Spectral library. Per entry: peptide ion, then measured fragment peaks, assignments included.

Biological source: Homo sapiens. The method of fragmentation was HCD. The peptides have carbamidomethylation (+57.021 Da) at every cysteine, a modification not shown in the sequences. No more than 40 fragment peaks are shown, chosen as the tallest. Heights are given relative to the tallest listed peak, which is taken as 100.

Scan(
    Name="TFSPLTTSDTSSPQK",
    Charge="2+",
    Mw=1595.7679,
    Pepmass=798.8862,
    peaks=[
    (1348.658, 31, "y13"),
    (1261.625, 57, "y12"),
    (1164.571, 27, "y11"),
    (1051.489, 100, "b10"),
    (1033.480, 7, "b10-H2O"),
    (950.440, 57, "b9"),
    (849.393, 36, "y8"),
    (762.362, 15, "y7"),
    (674.832, 23, "y13 2+"),
    (665.826, 12, "y13-H2O 2+"),
    (656.824, 8),
    (647.335, 20, "b6"),
    (646.328, 5),
    (631.316, 56, "y12 2+"),
    (622.310, 23, "y12-H2O 2+"),
    (613.305, 6),
    (546.288, 13, "b5"),
    (518.267, 6),
    (482.262, 5),
    (459.255, 14, "y4"),
    (399.222, 8, "internal SPLT"),
    (381.212, 6),
    (372.223, 40, "y3"),
    (336.155, 19, "b3"),
    (318.144, 6, "b3-H2O"),
    (312.191, 11, "internal PLT"),
    (298.175, 11, "internal SPL"),
    (294.180, 8, "internal PLT-H2O"),
    (287.135, 6),
    (280.165, 16, "internal SPL-H2O"),
    (269.124, 5),
    (249.123, 51, "b2"),
    (226.118, 11, "internal PQ"),
    (221.128, 84, "a2"),
    (211.144, 21, "internal PL"),
    (200.103, 7),
    (185.092, 16, "internal SP"),
    (183.149, 30, "internal PL-CO"),
    (157.096, 9, "internal SP-CO"),
    (120.081, 8, "immonium F")
]
)
Confidence in the match: 90%

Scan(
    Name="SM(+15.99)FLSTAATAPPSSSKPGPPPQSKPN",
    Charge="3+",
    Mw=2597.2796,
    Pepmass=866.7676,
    peaks=[
    (1601.823, 18, "y16"),
    (1504.780, 6, "y15"),
    (1372.718, 8),
    (1183.107, 10),
    (1182.619, 6, "y24 2+"),
    (1109.580, 11, "y23 2+ M+1"),
    (1109.078, 5, "y23 2+"),
    (1052.538, 24, "y22 2+"),
    (1044.026, 8, "y22-NH3 2+"),
    (1034.530, 5),
    (1018.529, 22, "y10"),
    (1009.019, 12, "y21 2+"),
    (958.496, 13, "y20 2+"),
    (922.977, 25, "y19 2+"),
    (914.468, 7, "y19-NH3 2+"),
    (887.459, 15, "y18 2+"),
    (864.458, 6, "y8"),
    (836.934, 19, "y17 2+"),
    (828.422, 5, "y17-NH3 2+"),
    (801.416, 100, "y16 2+"),
    (792.905, 20, "y16-NH3 2+"),
    (792.411, 5, "y16-H2O 2+"),
    (789.435, 5),
    (752.886, 4, "y15 2+"),
    (736.330, 5, "b7-H2O"),
    (718.321, 4),
    (686.863, 28),
    (584.304, 19, "internal PPSSSK"),
    (495.226, 11, "b4"),
    (485.233, 5),
    (477.215, 4, "b4-H2O"),
    (467.229, 14, "a4"),
    (382.142, 54, "b3"),
    (318.144, 5, "b3-CH4SO"),
    (235.074, 49, "b2"),
    (230.113, 13, "y2"),
    (200.037, 5),
    (171.076, 4, "b2-CH4SO"),
    (154.049, 13),
    (136.039, 4)
]
)
Confidence in the match: 99%

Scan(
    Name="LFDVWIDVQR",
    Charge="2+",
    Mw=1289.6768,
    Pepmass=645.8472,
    peaks=[
    (1178.597, 6),
    (1177.609, 9, "y9"),
    (1030.530, 70, "y8"),
    (1013.477, 5),
    (963.432, 8),
    (915.504, 29, "y7"),
    (816.435, 100, "y6"),
    (778.450, 7),
    (707.413, 6),
    (678.389, 5),
    (672.375, 5),
    (661.334, 5, "b5"),
    (630.356, 50, "y5"),
    (537.314, 32),
    (517.273, 30, "y4"),
    (500.244, 6, "y4-NH3"),
    (480.222, 5),
    (447.259, 10),
    (440.262, 6),
    (402.245, 33, "y3"),
    (376.186, 88, "b3"),
    (367.135, 5),
    (303.177, 6, "y2"),
    (286.152, 8, "y2-NH3"),
    (269.161, 11),
    (263.102, 12, "internal FD"),
    (261.159, 37, "b2"),
    (233.165, 87, "a2"),
    (201.124, 6),
    (187.108, 13),
    (175.119, 20, "y1"),
    (173.128, 11),
    (159.092, 15, "immonium W"),
    (147.113, 5),
    (136.076, 9),
    (129.102, 8),
    (120.081, 81, "immonium F"),
    (110.071, 10),
    (104.053, 9),
    (102.055, 5)
]
)
Confidence in the match: 99%